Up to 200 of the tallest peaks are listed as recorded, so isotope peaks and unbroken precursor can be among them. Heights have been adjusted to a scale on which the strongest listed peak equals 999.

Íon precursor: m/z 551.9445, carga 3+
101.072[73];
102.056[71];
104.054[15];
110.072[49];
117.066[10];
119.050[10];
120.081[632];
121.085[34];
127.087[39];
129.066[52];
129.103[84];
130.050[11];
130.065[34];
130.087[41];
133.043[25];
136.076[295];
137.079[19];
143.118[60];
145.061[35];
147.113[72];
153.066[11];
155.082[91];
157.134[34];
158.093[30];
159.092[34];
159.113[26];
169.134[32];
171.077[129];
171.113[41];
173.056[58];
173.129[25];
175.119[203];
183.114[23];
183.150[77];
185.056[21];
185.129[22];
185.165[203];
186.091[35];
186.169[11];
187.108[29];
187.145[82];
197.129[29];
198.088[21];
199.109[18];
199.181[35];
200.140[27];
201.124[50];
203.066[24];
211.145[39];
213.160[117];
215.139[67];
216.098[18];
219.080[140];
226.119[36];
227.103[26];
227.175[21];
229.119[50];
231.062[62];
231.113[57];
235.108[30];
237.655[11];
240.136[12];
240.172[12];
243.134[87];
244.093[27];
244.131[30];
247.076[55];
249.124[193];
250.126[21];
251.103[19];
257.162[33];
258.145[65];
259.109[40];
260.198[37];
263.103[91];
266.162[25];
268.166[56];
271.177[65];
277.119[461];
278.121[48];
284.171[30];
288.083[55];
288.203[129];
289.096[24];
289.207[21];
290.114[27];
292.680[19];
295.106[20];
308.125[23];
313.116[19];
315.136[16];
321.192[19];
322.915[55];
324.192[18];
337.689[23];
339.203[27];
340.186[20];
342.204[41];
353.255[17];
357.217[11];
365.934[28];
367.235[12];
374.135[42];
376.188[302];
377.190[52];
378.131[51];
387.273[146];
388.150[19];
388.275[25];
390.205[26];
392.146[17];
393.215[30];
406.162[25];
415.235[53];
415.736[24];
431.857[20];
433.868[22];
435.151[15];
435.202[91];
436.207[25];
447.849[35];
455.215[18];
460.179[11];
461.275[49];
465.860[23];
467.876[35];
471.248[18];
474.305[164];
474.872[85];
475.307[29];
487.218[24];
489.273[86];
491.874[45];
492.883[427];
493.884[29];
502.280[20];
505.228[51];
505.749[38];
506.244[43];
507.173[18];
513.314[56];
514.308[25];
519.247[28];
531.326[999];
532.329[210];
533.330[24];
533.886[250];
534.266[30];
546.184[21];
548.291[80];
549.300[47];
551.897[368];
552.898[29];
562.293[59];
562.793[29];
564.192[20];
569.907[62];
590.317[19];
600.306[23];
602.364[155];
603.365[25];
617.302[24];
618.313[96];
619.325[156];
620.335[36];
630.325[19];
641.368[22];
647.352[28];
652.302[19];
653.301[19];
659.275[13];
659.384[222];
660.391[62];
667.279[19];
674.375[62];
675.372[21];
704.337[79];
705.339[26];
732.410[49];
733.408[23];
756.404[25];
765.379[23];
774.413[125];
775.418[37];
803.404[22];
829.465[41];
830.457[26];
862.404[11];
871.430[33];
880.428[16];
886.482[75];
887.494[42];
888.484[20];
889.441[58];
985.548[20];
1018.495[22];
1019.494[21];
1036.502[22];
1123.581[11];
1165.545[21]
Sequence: FEVIEFDDGAGSVLR - 0.99
Modified residues: none
Elemental formula: C74H112N18O25
Monoisotopic mass: 1652.8046 Da
Measured neutral mass: 1652.812 Da
Ion assignments: 101.072 [int(GA-CO)], 102.056 [E immonium], 117.066 [int(GS-CO)], 120.081 [F immonium], 121.085 [F immonium iso1], 129.066 [int(GA)], 145.061 [int(GS)], 158.093 [y1-NH3], 159.113 [int(SV-CO)], 173.056 [int(DG)], 175.119 [y1], 185.165 [int(VI-CO)], 186.169 [int(VI-CO) iso1], 187.108 [int(SV)], 198.088 [int(AGS-H2O)], 201.124 [int(EV-CO)], 203.066 [int(DD-CO)], 213.160 [int(VI)], 215.139 [int(IE-CO)], 216.098 [int(AGS)], 226.119 [int(GSV-H2O)], 229.119 [int(EV)], 231.062 [int(DD)], 235.108 [int(FD-CO)], 237.655 [y4(2+)], 243.134 [int(IE)], 244.093 [int(DGA)], 244.131 [int(GSV)], 249.124 [a2], 250.126 [a2 iso1], 257.162 [y5-H2O(2+)], 259.109 [b2-H2O], 263.103 [int(FD)], 271.177 [y2-NH3], 277.119 [b2], 278.121 [b2 iso1], 288.083 [int(DDG)], 288.203 [y2], 289.207 [y2 iso1], 292.680 [y6-H2O(2+)], 321.192 [y7-H2O(2+)], 324.192 [int(EVI-H2O)], 342.204 [int(EVI)], 357.217 [int(GSVL)], 374.135 [int(EFD-H2O)], 376.188 [b3], 377.190 [b3 iso1], 378.131 [int(FDD)], 387.273 [y3], 388.275 [y3 iso1], 390.205 [int(IEF)], 392.146 [int(EFD)], 435.151 [int(FDDG)], 461.275 [a4], 471.248 [int(EVIE)], 474.305 [y4], 475.307 [y4 iso1], 489.273 [b4], 505.228 [int(IEFD)], 507.173 [int(EFDD)], 513.314 [y5-H2O], 531.326 [y5], 532.329 [y5 iso1], 533.330 [y5 iso2], 590.317 [a5], 600.306 [b5-H2O], 602.364 [y6], 603.365 [y6 iso1], 618.313 [b5], 641.368 [y7-H2O], 659.384 [y7], 660.391 [y7 iso1], 756.404 [y8-H2O], 765.379 [b6], 774.413 [y8], 775.418 [y8 iso1], 862.404 [b7-H2O], 871.430 [y9-H2O], 889.441 [y9], 1018.495 [y10-H2O], 1019.494 [y10-H2O iso1], 1036.502 [y10], 1165.545 [y11]

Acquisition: The sample was prepared from Homo sapiens. Recorded for this sample: material: colorectal tissue, microdissected cells (FFPE); clinical group: adenoma. Digestion protease: trypsin. Fragmentation: HCD.